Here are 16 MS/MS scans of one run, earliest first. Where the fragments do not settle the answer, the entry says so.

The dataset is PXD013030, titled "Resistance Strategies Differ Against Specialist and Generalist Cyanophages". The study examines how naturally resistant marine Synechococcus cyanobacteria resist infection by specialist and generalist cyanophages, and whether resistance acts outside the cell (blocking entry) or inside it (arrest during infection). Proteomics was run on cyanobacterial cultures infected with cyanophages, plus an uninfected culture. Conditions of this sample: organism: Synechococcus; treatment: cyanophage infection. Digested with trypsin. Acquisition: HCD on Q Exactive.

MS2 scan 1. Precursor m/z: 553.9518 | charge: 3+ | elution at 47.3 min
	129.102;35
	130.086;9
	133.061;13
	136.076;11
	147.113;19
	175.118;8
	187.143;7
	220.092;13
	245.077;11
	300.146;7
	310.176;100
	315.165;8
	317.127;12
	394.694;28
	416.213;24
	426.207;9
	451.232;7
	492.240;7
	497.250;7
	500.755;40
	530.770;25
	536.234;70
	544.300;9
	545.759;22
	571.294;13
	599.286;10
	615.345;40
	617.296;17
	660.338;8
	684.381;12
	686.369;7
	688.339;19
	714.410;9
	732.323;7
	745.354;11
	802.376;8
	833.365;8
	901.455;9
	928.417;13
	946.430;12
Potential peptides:
  RSAASGSAGGGSVAKPVSN, probability 99%
Modifications: none; Elemental formula: C66H114N24O26; Precursor mass error: -0.0 ppm; Matched intensity: 31%; Cleavages seen: 10 of 18; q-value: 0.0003; Neutral mass: 1658.834 Da
Explained peaks: 133.061 [y1], 220.092 [y2], 300.146 [b7-H2O^2], 315.165 [int GSVA], 416.213 [y4], 544.300 [y5], 599.286 [b7-H2O], 615.345 [y6], 617.296 [b7], 660.338 [a8], 688.339 [b8], 714.410 [y7], 745.354 [b9], 802.376 [b10], 928.417 [b12-H2O], 946.430 [b12]

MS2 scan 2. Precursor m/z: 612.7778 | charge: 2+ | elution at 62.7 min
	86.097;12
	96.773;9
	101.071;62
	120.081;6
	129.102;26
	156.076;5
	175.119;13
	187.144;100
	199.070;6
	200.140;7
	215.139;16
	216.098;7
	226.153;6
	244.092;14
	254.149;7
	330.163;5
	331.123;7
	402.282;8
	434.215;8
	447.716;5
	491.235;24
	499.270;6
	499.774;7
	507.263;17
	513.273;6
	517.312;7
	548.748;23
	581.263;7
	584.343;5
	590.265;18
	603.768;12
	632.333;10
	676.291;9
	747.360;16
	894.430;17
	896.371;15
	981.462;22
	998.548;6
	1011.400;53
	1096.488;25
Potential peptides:
  QDSVTE[Carbamidomethyl]ADFR, probability 20%
  QDSVTEAD[Carbamidomethyl]FR, probability 15%
  anything else, probability 65%
Neutral mass: 1223.541 Da
Explained peaks (top candidate): 101.071 [a1], 120.081 [Imm-F], 175.119 [y1], 216.098 [a2], 244.092 [b2], 331.123 [b3], 447.716 [y7^2], 491.235 [y8^2], 548.748 [y9^2], 603.768 [parent-H2O^2], 894.430 [y7], 981.462 [y8], 1096.488 [y9]

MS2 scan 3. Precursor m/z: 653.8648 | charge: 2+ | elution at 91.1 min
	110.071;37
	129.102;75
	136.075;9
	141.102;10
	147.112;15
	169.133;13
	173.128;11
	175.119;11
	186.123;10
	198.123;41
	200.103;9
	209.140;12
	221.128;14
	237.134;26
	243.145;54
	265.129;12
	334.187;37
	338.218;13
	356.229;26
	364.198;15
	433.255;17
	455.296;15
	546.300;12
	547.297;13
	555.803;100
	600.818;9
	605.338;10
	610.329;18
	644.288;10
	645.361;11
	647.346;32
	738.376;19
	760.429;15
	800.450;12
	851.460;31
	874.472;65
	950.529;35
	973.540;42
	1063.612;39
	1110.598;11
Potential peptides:
  PVHVNITGGGVTR, probability 99%
Modifications: none; Elemental formula: C56H95N19O17; Precursor mass error: -0.2 ppm; Matched intensity: 47%; Cleavages seen: 8 of 12; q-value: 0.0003; Neutral mass: 1305.715 Da
Explained peaks: 110.071 [Imm-H], 169.133 [a2], 175.119 [y1], 209.140 [int VH-CO], 237.134 [int VH], 334.187 [b3], 433.255 [b4], 546.300 [y6], 547.297 [b5], 555.803 [y11^2], 605.338 [y12^2], 647.346 [y7], 760.429 [y8], 874.472 [y9], 973.540 [y10], 1110.598 [y11]

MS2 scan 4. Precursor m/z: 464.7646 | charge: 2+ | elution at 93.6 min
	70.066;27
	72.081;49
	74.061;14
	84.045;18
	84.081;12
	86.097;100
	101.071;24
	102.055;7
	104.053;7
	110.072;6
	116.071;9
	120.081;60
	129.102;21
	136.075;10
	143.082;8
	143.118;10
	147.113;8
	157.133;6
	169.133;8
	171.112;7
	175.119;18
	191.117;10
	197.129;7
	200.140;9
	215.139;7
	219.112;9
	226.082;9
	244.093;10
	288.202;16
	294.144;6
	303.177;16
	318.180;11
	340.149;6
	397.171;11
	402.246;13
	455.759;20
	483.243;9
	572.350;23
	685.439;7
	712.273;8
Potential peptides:
  QDIGLVGAR, probability 99%
Modifications: none; Elemental formula: C39H69N13O13; Precursor mass error: +0.9 ppm; Matched intensity: 54%; Cleavages seen: 5 of 8; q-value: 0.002; Neutral mass: 927.515 Da
Explained peaks: 72.081 [Imm-V], 84.045 [Imm-Q-NH3], 86.097 [Imm-L/I], 101.071 [a1], 143.118 [int IG-CO], 171.112 [int IG], 175.119 [y1], 226.082 [b2-H2O], 244.093 [b2], 303.177 [y3], 340.149 [b3-NH3], 397.171 [b4-NH3], 402.246 [y4], 455.759 [parent-H2O^2], 572.350 [y6], 685.439 [y7]

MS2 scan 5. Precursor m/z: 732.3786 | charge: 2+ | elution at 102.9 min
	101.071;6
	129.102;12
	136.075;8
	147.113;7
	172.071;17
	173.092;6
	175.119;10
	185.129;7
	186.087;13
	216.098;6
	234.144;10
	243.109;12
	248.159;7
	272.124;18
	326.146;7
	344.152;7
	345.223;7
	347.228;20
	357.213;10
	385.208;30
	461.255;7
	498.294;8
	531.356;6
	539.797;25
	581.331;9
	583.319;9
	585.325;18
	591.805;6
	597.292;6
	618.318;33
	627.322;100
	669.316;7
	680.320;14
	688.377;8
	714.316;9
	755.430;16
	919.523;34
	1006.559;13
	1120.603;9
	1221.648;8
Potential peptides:
  [Carbamidomethyl]-GGATNSPASVFAVTK, probability 70%
  anything else, probability 30%
Neutral mass: 1462.743 Da
Explained peaks: 129.102 [y1-H2O], 147.113 [y1], 172.071 [b2], 243.109 [b3], 248.159 [y2], 326.146 [b4-H2O], 344.152 [b4], 347.228 [y3], 919.523 [y9], 1006.559 [y10], 1120.603 [y11], 1221.648 [y12]

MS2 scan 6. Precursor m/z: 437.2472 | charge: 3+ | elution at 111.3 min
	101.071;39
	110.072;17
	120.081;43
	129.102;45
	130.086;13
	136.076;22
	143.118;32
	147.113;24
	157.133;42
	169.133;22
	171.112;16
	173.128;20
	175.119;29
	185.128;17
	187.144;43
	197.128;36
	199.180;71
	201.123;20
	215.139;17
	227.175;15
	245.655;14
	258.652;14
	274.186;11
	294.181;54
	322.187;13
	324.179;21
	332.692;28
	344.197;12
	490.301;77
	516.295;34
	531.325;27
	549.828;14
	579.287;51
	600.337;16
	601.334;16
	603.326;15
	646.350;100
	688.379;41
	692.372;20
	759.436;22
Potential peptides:
  ALHEQLQPVFK, probability 99%
Modifications: none; Elemental formula: C61H96N16O16; Precursor mass error: +0.6 ppm; Matched intensity: 45%; Cleavages seen: 8 of 10; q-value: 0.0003; Neutral mass: 1308.720 Da
Explained peaks: 101.071 [Imm-Q], 110.072 [Imm-H], 120.081 [Imm-F], 129.102 [y1-H2O], 130.086 [y1-NH3], 147.113 [y1], 157.133 [a2], 185.128 [b2], 197.128 [y3^2], 245.655 [y4^2], 294.181 [y2], 322.187 [b3], 344.197 [int PVF], 490.301 [y4], 579.287 [b5], 601.334 [y5-NH3], 692.372 [b6]

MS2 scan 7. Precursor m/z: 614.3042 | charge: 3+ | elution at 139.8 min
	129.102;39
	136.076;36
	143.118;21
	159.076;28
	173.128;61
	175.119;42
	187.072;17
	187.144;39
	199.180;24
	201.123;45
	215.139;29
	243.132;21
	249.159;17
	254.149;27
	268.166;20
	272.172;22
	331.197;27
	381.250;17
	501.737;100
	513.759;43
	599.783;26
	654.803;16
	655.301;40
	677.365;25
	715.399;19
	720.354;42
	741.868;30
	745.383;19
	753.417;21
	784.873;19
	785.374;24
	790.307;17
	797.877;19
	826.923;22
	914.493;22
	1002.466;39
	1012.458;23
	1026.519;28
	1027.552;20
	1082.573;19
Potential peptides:
  ASLELQGDPDHGGQLFR as its M+1 isotope, probability 90%
Modifications: none; Elemental formula: C79H122N24O27; Matched intensity: 31%; Cleavages seen: 7 of 16; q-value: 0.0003; Neutral mass: 1839.891 Da (M+1 peak)
Explained peaks: 159.076 [b2], 175.119 [y1], 254.149 [b3-H2O], 513.759 [y9^2], 599.783 [y11^2], 654.803 [y12-H2O^2], 655.301 [y12-NH3^2], 677.365 [y6], 720.354 [y13^2], 784.873 [y14^2], 785.374 [y14^2 iso1], 1026.519 [y9]

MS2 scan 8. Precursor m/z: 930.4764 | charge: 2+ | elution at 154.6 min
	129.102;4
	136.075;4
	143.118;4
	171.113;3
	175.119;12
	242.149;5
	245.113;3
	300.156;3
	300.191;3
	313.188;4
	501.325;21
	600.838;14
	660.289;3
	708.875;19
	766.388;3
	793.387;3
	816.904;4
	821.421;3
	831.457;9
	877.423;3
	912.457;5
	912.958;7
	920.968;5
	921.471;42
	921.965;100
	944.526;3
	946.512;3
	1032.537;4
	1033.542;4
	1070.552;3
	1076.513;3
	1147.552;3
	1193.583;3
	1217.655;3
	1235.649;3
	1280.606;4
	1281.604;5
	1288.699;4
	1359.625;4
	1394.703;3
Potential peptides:
  QLSDTDITEQIN[Deamidated]GLRR, probability 75%
  anything else, probability 25%
Neutral mass: 1858.938 Da
Explained peaks: 143.118 [int GL-CO], 171.113 [int GL], 175.119 [y1], 242.149 [b2], 501.325 [y4], 600.838 [y10^2], 660.289 [b6], 708.875 [y12^2], 766.388 [y13^2], 921.471 [parent-H2O^2], 921.965 [parent-NH3^2], 1070.552 [y9-NH3], 1359.625 [b12]

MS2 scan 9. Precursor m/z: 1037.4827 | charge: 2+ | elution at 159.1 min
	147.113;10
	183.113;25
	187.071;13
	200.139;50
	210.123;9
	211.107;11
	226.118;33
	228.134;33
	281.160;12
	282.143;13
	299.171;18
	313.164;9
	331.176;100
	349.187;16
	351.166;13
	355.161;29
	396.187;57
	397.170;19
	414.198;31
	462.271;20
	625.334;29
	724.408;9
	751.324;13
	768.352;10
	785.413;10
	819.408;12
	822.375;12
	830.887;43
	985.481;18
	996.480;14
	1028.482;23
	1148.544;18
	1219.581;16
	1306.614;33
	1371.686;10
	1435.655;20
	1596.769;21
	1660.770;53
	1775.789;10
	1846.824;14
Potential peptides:
  QVADPQESAYNM[Oxidation]VYLW[Oxidation]K, probability 90%
Modifications: oxidation on M12 and oxidation on W16; Elemental formula: C93H136N22O30S; Precursor mass error: -0.2 ppm; Matched intensity: 90%; Cleavages seen: 13 of 16; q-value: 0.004; Neutral mass: 2072.951 Da
Explained peaks: 147.113 [y1], 187.071 [int AD], 200.139 [a2], 210.123 [b2-H2O], 211.107 [b2-NH3], 226.118 [int PQ], 228.134 [b2], 281.160 [b3-H2O], 282.143 [b3-NH3], 299.171 [b3], 331.176 [y2-H2O], 349.187 [y2], 355.161 [int PQE], 396.187 [b4-H2O], 397.170 [b4-NH3], 414.198 [b4], 462.271 [y3], 625.334 [y4], 724.408 [y5], 751.324 [b7-NH3], 768.352 [b7], 822.375 [y13-NH3^2], 830.887 [y13^2], 985.481 [y7], 1028.482 [parent-H2O^2], 1148.544 [y8], 1219.581 [y9], 1306.614 [y10], 1435.655 [y11], 1596.769 [y13-CH4SO], 1660.770 [y13], 1775.789 [y14], 1846.824 [y15]

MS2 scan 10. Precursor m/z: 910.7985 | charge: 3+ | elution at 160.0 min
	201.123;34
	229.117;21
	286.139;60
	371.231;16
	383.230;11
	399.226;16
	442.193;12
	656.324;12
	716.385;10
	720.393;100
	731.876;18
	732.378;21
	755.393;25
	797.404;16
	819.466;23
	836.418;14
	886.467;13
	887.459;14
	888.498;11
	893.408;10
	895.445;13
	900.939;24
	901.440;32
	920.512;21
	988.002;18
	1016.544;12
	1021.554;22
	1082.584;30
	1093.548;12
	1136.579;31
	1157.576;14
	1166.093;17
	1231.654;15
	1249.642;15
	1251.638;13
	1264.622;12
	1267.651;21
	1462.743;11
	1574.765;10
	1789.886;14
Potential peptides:
  DLGIEQVK[Carboxymethyl]PETPTQDTTVPAYLEK, probability 75%
  anything else, probability 25%
Neutral mass: 2729.374 Da
Explained peaks: 201.123 [a2], 229.117 [b2], 286.139 [b3], 371.231 [y3-H2O], 383.230 [int VK[Carboxymethyl]P], 399.226 [b4], 442.193 [int PTQD], 656.324 [b6], 720.393 [y6], 731.876 [y13^2], 732.378 [y13^2 iso1], 755.393 [b7], 819.466 [y7], 895.445 [y16^2], 920.512 [y8], 1021.554 [y9], 1093.548 [y19-NH3^2], 1136.579 [y10], 1157.576 [y20-H2O^2], 1251.638 [y22^2], 1462.743 [y13], 1789.886 [y16]

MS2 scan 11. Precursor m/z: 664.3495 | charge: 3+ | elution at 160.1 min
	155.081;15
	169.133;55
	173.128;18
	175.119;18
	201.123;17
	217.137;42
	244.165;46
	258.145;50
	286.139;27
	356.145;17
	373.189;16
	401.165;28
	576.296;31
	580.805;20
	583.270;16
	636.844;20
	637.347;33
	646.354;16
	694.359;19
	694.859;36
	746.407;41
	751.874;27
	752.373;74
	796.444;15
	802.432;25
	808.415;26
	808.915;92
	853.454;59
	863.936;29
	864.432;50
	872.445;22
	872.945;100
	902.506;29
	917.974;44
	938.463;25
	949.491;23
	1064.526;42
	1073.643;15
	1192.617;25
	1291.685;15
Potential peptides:
  [Carbamidomethyl]-VEDVTVVKDFGTSLEAPK, probability 45%
  VE[Carbamidomethyl]DVTVVKDFGTSLEAPK, probability 15%
  anything else, probability 40%
Neutral mass: 1990.027 Da
Explained peaks (top candidate): 244.165 [y2], 258.145 [a2], 286.139 [b2], 401.165 [b3], 583.270 [b5-H2O], 637.347 [y12-H2O^2], 646.354 [y12^2], 746.407 [y14^2], 802.432 [y8], 853.454 [y16^2], 917.974 [y17^2], 949.491 [y9], 1064.526 [y10], 1192.617 [y11], 1291.685 [y12]

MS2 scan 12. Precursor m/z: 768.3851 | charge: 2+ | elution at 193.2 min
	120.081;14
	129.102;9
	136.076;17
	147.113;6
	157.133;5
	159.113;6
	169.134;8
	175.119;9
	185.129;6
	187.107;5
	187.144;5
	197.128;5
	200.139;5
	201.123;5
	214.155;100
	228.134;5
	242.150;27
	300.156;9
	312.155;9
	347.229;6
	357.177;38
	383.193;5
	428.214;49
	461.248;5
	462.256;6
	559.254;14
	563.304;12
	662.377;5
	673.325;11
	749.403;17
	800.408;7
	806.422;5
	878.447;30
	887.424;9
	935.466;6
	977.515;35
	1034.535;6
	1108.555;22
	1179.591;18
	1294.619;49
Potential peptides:
  [Carbamidomethyl]-ALDAMVDTVTDSLK, probability 70%
  anything else, probability 30%
Neutral mass: 1534.756 Da
Explained peaks: 129.102 [y1-H2O], 147.113 [y1], 201.123 [int TV], 214.155 [a2], 242.150 [b2], 300.156 [int LDA], 347.229 [y3], 357.177 [b3], 428.214 [b4], 462.256 [y4], 559.254 [b5], 563.304 [y5], 662.377 [y6], 878.447 [y8], 977.515 [y9], 1108.555 [y10], 1179.591 [y11], 1294.619 [y12]

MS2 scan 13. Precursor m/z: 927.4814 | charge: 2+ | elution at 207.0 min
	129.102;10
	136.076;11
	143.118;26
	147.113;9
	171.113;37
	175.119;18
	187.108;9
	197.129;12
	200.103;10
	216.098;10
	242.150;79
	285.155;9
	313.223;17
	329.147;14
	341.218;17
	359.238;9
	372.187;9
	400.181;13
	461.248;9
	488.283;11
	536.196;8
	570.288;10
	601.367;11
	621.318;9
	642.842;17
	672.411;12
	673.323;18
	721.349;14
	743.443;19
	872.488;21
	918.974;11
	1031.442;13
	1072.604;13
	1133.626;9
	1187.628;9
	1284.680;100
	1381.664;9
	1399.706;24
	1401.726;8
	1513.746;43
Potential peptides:
  NTGVLVDPSTLFDVQVK and a sodium ion in place of a proton (+21.982 Da), position not fixed by the fragments, probability 40%
  anything else, probability 60%
Neutral mass: 1852.948 Da
Explained peaks: 129.102 [y1-H2O], 147.113 [y1], 216.098 [b2], 372.187 [b4], 721.349 [b7], 918.974 [parent-NH3^2], 1133.626 [y10], 1381.664 [b13]

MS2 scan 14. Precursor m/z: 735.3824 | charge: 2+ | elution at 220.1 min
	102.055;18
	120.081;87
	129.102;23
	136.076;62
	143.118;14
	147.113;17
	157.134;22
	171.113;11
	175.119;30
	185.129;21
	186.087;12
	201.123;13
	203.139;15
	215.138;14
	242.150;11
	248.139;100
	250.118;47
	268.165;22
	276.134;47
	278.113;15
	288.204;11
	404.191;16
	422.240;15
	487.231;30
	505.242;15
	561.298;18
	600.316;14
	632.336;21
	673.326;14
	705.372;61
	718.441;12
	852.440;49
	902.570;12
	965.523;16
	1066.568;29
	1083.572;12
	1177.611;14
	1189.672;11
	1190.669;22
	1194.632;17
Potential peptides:
  [Carbamidomethyl]-AFQTIFPWFQK, probability 70%
  anything else, probability 30%
Neutral mass: 1468.750 Da
Explained peaks: 120.081 [Imm-F], 129.102 [y1-H2O], 147.113 [y1], 215.138 [int TI], 248.139 [a2], 276.134 [b2], 404.191 [b3], 422.240 [y3], 487.231 [b4-H2O], 505.242 [b4], 600.316 [b5-H2O], 705.372 [y5], 852.440 [y6], 965.523 [y7], 1066.568 [y8], 1177.611 [y9-NH3], 1194.632 [y9]

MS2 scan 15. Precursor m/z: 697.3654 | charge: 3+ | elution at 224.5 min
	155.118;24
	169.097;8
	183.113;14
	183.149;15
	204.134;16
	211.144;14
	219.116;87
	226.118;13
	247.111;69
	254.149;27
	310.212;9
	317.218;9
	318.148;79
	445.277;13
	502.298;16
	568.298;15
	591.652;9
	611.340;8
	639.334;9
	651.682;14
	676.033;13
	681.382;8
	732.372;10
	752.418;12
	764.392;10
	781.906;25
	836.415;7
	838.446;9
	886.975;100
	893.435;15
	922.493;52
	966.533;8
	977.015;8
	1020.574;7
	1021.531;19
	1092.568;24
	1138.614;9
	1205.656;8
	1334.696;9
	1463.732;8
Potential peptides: unknown
Neutral mass: 2089.074 Da

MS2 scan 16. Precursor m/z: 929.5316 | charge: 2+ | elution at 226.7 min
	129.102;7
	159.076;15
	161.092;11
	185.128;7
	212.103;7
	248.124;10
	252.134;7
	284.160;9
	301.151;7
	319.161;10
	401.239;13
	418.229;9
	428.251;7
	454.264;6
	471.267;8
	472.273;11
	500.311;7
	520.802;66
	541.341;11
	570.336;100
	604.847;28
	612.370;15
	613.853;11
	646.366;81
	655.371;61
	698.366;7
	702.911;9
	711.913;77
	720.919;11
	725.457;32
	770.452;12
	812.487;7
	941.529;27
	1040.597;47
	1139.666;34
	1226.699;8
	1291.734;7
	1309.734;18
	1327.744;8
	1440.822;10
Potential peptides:
  AILKDAISEVVSTLVASAA, probability 99%
Modifications: none; Elemental formula: C82H144N20O28; Precursor mass error: +1.5 ppm; Matched intensity: 80%; Cleavages seen: 13 of 18; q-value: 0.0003; Neutral mass: 1857.049 Da
Explained peaks: 159.076 [int AS], 161.092 [y2], 185.128 [b2], 248.124 [y3], 301.151 [y4-H2O], 319.161 [y4], 401.239 [int VSTL], 418.229 [y5], 428.251 [int LKDA], 471.267 [b9^2], 520.802 [b10^2], 570.336 [b11^2], 604.847 [b12-H2O^2], 612.370 [b6], 613.853 [b12^2], 655.371 [b13-H2O^2], 711.913 [b14-H2O^2], 720.919 [b14^2], 725.457 [b7], 770.452 [b15^2], 812.487 [b8], 941.529 [b9], 1040.597 [b10], 1139.666 [b11], 1226.699 [b12], 1309.734 [b13-H2O], 1327.744 [b13], 1440.822 [b14]